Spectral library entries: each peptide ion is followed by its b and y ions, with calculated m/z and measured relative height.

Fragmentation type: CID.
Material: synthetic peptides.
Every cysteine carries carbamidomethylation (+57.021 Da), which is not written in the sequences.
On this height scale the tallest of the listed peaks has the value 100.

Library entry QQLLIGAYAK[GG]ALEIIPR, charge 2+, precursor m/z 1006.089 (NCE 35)
<peaks>
    370.208	4 "b3"
    385.256	38 "y3"
    483.293	6 "b4"
    498.340	28 "y4"
    562.843	2 "y9++"
    596.377	8 "b5"
    627.382	46 "y5"
    636.359	18 "b11++"
    644.375	1 "y10++"
    653.398	2 "b6"
    679.893	2 "y11++"
    708.404	10 "y12++"
    724.435	4 "b7"
    740.466	25 "y6"
    757.422	1 "b13++"
    764.946	11 "y13++"
    811.504	44 "y7"
    813.964	3 "b14++"
    821.488	7 "y14++"
    870.506	12 "b15++"
    878.030	12 "y15++"
    887.499	6 "b8"
    919.033	2 "b16++"
    942.059	7 "y16++"
    958.536	6 "b9"
    1053.641	30 "y8"
    1124.679	38 "y9"
    1200.674	7 "b10"
    1271.711	4 "b11"
    1287.742	42 "y10"
    1358.779	16 "y11"
    1384.795	8 "b12"
    1415.801	100 "y12"
    1513.837	4 "b13"
    1528.885	24 "y13"
    1626.921	10 "b14"
    1641.969	6 "y14"
    1740.005	15 "b15"
    1755.053	3 "y15"
</peaks>

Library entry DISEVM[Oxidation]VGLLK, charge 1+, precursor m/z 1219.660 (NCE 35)
<peaks>
    430.302	31 "y4"
    445.193	11 "b4"
    529.371	35 "y5"
    544.261	20 "b5"
    676.406	26 "y6"
    691.297	15 "b6"
    775.475	32 "y7"
    790.365	19 "b7"
    847.387	34 "b8"
    904.517	9 "y8"
    960.471	68 "b9"
    991.549	36 "y9"
    1073.555	62 "b10"
    1104.633	100 "y10"
</peaks>

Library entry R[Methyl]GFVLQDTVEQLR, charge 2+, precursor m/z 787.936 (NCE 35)
<peaks>
    288.203	3 "y2"
    358.216	2 "b6++"
    373.214	3 "y6++"
    375.214	3 "b3"
    415.730	3 "b7++"
    416.262	20 "y3"
    430.727	2 "y7++"
    466.253	2 "b8++"
    474.282	4 "b4"
    494.757	3 "y8++"
    515.788	2 "b9++"
    545.304	6 "y4"
    551.299	4 "y9++"
    580.309	3 "b10++"
    587.366	8 "b5"
    644.373	5 "y5"
    674.367	10 "y11++"
    700.880	9 "b12++"
    702.878	5 "y12++"
    715.425	12 "b6"
    745.420	100 "y6"
    830.452	87 "b7"
    860.447	7 "y7"
    931.500	6 "b8"
    988.506	6 "y8"
    1030.568	14 "b9"
    1101.590	11 "y9"
    1159.611	31 "b10"
    1200.658	5 "y10"
    1287.669	8 "b11"
    1347.727	4 "y11"
    1400.753	13 "b12"
    1404.748	10 "y12"
</peaks>

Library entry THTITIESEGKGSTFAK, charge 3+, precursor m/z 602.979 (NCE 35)
<peaks>
    218.150	1 "y2"
    239.114	19 "b2"
    277.650	3 "b5++"
    340.162	3 "b3"
    398.222	7 "y8++"
    398.714	2 "b7++"
    466.266	2 "y4"
    506.259	11 "y10++"
    506.751	6 "b9++"
    535.262	1 "b10++"
    553.298	1 "y5"
    554.293	2 "b5"
    570.780	5 "y11++"
    610.320	7 "y6"
    627.820	3 "b12++"
    667.377	1 "b6"
    677.846	11 "y13++"
    734.388	15 "y14++"
    738.414	2 "y7"
    784.912	100 "y15++"
    795.436	6 "y8"
    796.420	5 "b7"
    830.912	3 "b16++"
    924.479	1 "y9"
    1011.511	1 "y10"
    1012.495	3 "b9"
    1069.516	1 "b10"
    1140.553	1 "y11"
</peaks>

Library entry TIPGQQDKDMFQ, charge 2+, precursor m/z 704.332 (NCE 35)
<peaks>
    294.145	1 "y2"
    597.266	100 "y10++"
    631.298	3 "b11++"
    1114.520	2 "b10"
    1193.526	3 "y10"
    1261.588	3 "b11"
</peaks>

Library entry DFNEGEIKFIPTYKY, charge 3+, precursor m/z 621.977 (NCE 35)
<peaks>
    263.103	5 "b2"
    336.174	20 "y5++"
    392.716	1 "y6++"
    467.219	2 "b8++"
    473.239	1 "y3"
    506.188	2 "b4"
    530.297	2 "y8++"
    540.753	7 "b9++"
    574.287	8 "y4"
    586.839	2 "y9++"
    597.295	61 "b10++"
    671.340	100 "y5"
    679.871	11 "y11++"
    692.252	6 "b6"
    744.393	10 "y12++"
    777.877	1 "b13++"
    784.424	2 "y6"
    801.414	68 "y13++"
    805.336	3 "b7"
    841.925	6 "b14++"
    931.492	4 "y7"
    933.431	3 "b8"
    1080.500	15 "b9"
    1193.584	6 "b10"
</peaks>

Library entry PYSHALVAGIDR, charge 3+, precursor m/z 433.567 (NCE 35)
<peaks>
    175.119	4 "y1"
    243.111	5 "b4++"
    261.123	1 "b2"
    266.148	7 "y5++"
    278.629	16 "b5++"
    290.146	6 "y2"
    315.682	8 "y6++"
    335.171	77 "b6++"
    372.224	4 "y7++"
    384.706	83 "b7++"
    403.230	11 "y3"
    407.743	2 "y8++"
    420.224	46 "b8++"
    448.735	4 "b9++"
    460.251	81 "y4"
    476.272	1 "y9++"
    485.214	9 "b4"
    505.277	1 "b10++"
    519.788	10 "y10++"
    531.289	100 "y5"
    556.251	22 "b5"
    562.790	4 "b11++"
    601.320	10 "y11++"
    630.357	45 "y6"
    669.336	25 "b6"
    743.441	5 "y7"
    768.404	10 "b7"
    814.478	1 "y8"
</peaks>

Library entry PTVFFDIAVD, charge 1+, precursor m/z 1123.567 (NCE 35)
<peaks>
    445.245	2 "b4"
    592.313	5 "b5"
    707.340	30 "b6"
    820.424	28 "b7"
    826.398	3 "y7"
    891.461	72 "b8"
    925.467	1 "y8"
    990.529	100 "b9"
    1026.514	1 "y9"
</peaks>

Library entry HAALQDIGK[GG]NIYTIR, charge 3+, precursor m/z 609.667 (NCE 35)
<peaks>
    175.119	3 "y1"
    209.103	14 "b2"
    261.145	1 "b5++"
    280.140	5 "b3"
    288.203	8 "y2"
    318.659	3 "b6++"
    375.201	1 "b7++"
    389.251	35 "y3"
    390.224	9 "y6++"
    393.224	12 "b4"
    403.711	1 "b8++"
    511.293	30 "y7++"
    521.283	17 "b5"
    524.780	11 "b9++"
    539.804	40 "y8++"
    552.314	99 "y4"
    581.802	13 "b10++"
    596.346	100 "y9++"
    636.310	85 "b6"
    638.344	19 "b11++"
    653.859	6 "y10++"
    665.398	27 "y5"
    719.875	10 "b12++"
    749.394	71 "b7"
    770.399	5 "b13++"
    774.431	8 "y12++"
    779.441	64 "y6"
    806.416	18 "b8"
    809.949	21 "y13++"
    826.941	8 "b14++"
    845.468	12 "y14++"
    1021.579	2 "y7"
    1048.553	2 "b9"
    1078.600	21 "y8"
    1191.684	1 "y9"
    1306.711	1 "y10"
</peaks>

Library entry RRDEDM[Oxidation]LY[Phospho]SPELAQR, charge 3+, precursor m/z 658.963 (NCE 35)
<peaks>
    214.622	10 "b3++"
    244.153	3 "y4++"
    279.143	7 "b4++"
    303.178	6 "y2"
    308.674	2 "y5++"
    313.210	9 "b2"
    336.657	62 "b5++"
    357.201	10 "y6++"
    374.215	12 "y3"
    400.717	8 "y7++"
    410.174	20 "b6++"
    428.236	9 "b3"
    466.716	24 "b7++"
    487.299	27 "y4"
    522.232	6 "y8++"
    557.279	12 "b4"
    578.774	16 "y9++"
    588.231	67 "b8++"
    616.341	36 "y5"
    631.747	100 "b9++"
    652.291	19 "y10++"
    672.306	13 "b5"
    680.274	6 "b10++"
    713.394	68 "y6"
    744.795	23 "b11++"
    774.326	7 "y12++"
    800.426	67 "y7"
    801.337	33 "b12++"
    819.341	5 "b6"
    831.839	3 "y13++"
    836.855	7 "b13++"
    900.885	24 "b14++"
    909.890	9 "y14++"
    932.425	4 "b7"
    1043.456	22 "y8"
    1156.540	9 "y9"
    1262.487	1 "b9"
    1303.575	11 "y10"
    1418.602	2 "y11"
</peaks>

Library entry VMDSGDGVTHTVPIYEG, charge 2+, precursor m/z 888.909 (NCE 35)
<peaks>
    368.145	9 "y3"
    578.282	64 "y5"
    644.314	2 "y12++"
    648.798	2 "b13++"
    662.245	2 "b7"
    672.825	2 "y13++"
    677.350	2 "y6"
    705.340	6 "b14++"
    716.341	4 "y14++"
    761.313	3 "b8"
    773.855	9 "y15++"
    778.398	14 "y7"
    786.872	15 "b15++"
    839.375	2 "y16++"
    851.393	34 "b16++"
    862.361	3 "b9"
    915.457	2 "y8"
    999.420	1 "b10"
    1016.505	5 "y9"
    1100.468	3 "b11"
    1172.595	3 "y11"
    1199.536	100 "b12"
    1344.643	2 "y13"
    1409.673	17 "b14"
    1546.702	2 "y15"
    1572.736	3 "b15"
</peaks>

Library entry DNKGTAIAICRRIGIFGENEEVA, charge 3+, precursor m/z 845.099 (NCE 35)
<peaks>
    358.172	1 "b3"
    415.194	1 "b4"
    690.294	1 "y6"
    700.362	2 "b7"
    735.404	2 "b13++"
    745.392	7 "y13++"
    747.316	1 "y7"
    763.915	4 "b14++"
    771.400	9 "b8"
    820.457	3 "b15++"
    825.407	2 "y14++"
    881.949	1 "y15++"
    894.384	3 "y8"
    917.467	7 "y16++"
    974.009	10 "y17++"
    987.023	5 "b18++"
    1009.528	13 "y18++"
    1044.514	16 "b10"
    1060.052	20 "y19++"
    1064.490	1 "y10"
    1088.563	100 "y20++"
    1108.566	8 "b20++"
    1152.610	11 "y21++"
    1173.087	41 "b21++"
    1177.573	1 "y11"
    1222.621	2 "b22++"
</peaks>